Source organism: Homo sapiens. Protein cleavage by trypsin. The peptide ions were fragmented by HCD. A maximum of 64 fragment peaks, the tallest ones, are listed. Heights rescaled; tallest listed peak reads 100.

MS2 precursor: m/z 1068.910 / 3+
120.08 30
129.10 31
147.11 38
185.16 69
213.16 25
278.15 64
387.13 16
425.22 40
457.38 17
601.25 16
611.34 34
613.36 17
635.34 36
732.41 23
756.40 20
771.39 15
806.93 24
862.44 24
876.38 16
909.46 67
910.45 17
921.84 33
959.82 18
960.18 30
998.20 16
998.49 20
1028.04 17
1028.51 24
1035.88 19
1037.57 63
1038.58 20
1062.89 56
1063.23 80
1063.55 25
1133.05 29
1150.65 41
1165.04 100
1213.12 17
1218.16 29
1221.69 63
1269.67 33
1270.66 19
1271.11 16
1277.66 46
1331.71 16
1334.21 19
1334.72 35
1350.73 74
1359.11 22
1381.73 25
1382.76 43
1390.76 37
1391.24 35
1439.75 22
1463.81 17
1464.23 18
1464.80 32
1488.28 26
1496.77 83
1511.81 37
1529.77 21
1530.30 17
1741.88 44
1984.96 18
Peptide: VIDDTNITRLQLETEIEALKEELLFMK (99%)
Chemical formula: C142H238N34O47S; Theoretical neutral mass: 3203.6999 Da; Share of listed intensity explained: 68%; Source protein: Keratin, type I cytoskeletal 18 (KRT18, P05783); Location: 188-214; Protein's organism: Homo sapiens; Residues whose order the peaks leave open: T5-I7, T8-Q11
Matched peaks:
120.08	F immonium
129.10	y1-H2O
147.11	y1
185.16	a2
213.16	b2
278.15	y2
425.22	y3
611.34	y10^2+
635.34	b11^2+
732.41	y12^2+
756.40	b13^2+
771.39	b7
806.93	b14^2+
862.44	b15-H2O^2+
909.46	y7
1028.04	b18^2+
1035.88	y26^3+
1037.57	y8
1062.89	precursor-H2O^3+
1063.23	precursor-NH3^3+
1150.65	y9
1213.12	b21^2+
1221.69	y10
1269.67	b11
1277.66	b22^2+
1334.21	b23^2+
1334.72	b23^2+ isotope
1350.73	y11
1381.73	y23^2+
1382.76	b12
1390.76	b24^2+
1463.81	y12
1488.28	y25-NH3^2+
1496.77	y25^2+
1511.81	b13
1741.88	b15